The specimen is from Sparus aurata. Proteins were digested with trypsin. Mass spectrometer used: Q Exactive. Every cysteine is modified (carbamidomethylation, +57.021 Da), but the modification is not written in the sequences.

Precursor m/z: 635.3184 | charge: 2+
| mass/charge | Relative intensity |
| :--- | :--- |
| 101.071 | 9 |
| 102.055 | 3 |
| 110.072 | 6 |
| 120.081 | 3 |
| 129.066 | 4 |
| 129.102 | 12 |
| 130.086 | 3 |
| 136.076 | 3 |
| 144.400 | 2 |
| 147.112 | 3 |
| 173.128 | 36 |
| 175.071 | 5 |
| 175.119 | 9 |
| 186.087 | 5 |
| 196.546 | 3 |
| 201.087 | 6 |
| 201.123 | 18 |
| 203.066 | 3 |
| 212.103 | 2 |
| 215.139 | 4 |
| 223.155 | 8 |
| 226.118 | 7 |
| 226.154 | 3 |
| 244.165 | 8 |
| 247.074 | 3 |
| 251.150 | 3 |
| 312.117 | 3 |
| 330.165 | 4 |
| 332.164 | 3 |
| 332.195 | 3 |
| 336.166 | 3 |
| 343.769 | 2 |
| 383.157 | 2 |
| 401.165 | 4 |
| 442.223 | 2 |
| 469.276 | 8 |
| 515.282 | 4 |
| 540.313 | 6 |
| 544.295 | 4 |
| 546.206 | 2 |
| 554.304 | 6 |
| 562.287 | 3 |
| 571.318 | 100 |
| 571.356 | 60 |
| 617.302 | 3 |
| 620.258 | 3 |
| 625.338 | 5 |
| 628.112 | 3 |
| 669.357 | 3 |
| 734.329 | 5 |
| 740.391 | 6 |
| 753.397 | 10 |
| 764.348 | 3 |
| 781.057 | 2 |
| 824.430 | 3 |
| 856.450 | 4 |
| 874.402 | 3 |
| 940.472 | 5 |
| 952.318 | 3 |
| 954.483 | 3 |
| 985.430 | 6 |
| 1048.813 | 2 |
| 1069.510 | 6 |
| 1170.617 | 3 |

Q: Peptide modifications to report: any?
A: The answer is no.

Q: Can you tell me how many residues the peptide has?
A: 12 residues.

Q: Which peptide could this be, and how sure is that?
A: TVEAEAEAPQPK
P(correct): 99%

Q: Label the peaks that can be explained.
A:
- 147.112: y(1)
- 244.165: y(2)
- 469.276: y(4)
- 540.313: y(5)
- 669.357: y(6)
- 740.391: y(7)
- 940.472: y(9)
- 1069.510: y(10)
- 201.123: b(2)
- 330.165: b(3)
- 129.102: y(1)-H2O
- 130.086: y(1)-NH3
- 226.154: y(2)-H2O
- 173.128: a(2)
- 401.165: EAEA internal
- 101.071: immonium Q
- 102.055: immonium E

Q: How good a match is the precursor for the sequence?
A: A theoretical m/z of 635.3197 puts the error at -2.0 ppm.

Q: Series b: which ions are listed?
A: b2 and b3.